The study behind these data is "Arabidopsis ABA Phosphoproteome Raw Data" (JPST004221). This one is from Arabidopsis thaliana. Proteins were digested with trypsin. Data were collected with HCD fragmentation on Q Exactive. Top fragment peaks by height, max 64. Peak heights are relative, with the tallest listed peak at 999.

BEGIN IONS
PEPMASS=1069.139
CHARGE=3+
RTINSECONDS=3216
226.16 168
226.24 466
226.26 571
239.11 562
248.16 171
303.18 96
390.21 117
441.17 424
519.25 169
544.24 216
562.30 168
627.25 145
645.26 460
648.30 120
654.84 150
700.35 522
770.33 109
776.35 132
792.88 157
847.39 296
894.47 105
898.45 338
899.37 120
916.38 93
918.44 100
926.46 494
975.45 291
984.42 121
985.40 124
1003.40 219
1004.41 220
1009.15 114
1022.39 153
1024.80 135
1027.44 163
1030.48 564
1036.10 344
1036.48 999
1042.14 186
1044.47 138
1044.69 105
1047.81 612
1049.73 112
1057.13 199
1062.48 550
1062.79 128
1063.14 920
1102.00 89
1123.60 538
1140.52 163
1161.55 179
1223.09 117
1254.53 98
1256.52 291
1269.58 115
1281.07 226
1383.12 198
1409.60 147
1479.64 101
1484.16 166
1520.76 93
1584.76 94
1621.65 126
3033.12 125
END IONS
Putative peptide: HTSN(+0.98)GFPSSSPS(+79.97)SPAVM(+15.99)EGQPKPTPPEETK
Assignment confidence: 0.90
Mods: deamidation on N4, phosphorylation on S12 and oxidation on M17
Molecular formula: C133H206N35O53PS
Share of listed intensity explained: 55%
Backbone bonds with an ion: 12 of 29
Ions assigned: p-H3PO4(3+) 1036.48, p-H2O(3+) 1063.14, p-CH4SO(3+) 1047.81, b2 239.11, y10 1123.60, y6 700.35, y17(2+) 926.46, b6 645.26, b4 441.17, y8 898.45, b13-H3PO4 1256.52, y24(2+) 1281.07, y26(2+) 1383.12, y2 248.16, y10(2+) 562.30, int(PK) 226.16, y28(2+) 1484.16, y14(2+) 792.88, y12(2+) 654.84, b6-H2O 627.25, y19-H2O(2+) 1044.47, b16 1621.65, b10-H2O 985.40, y17-CH4SO(2+) 894.47, b28(2+) 1479.64, y14 1584.76, y14-CH4SO 1520.76, b9 916.38, y20(2+) 1102.00